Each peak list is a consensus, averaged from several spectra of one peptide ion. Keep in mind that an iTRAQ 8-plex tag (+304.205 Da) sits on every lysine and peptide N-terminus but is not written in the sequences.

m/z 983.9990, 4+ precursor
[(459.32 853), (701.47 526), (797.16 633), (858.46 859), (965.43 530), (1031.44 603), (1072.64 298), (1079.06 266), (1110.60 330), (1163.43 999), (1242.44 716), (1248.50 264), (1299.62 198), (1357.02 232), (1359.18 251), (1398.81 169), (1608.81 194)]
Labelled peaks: y4 (459.32); y6 (701.47); y15^2 (797.16); b13^2 (858.46); y24^2 (1359.18)
Best hit: QSQSAPLTVEEQIM(ox)TIYTGTN(deam)GYLDGLEIGQVR
Confidence: 50%
Other contenders: none found

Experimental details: The biological material was derived from Arabidopsis thaliana. Frag. method: CID. Fragments were measured at unit resolution, so match them within 0.5 m/z.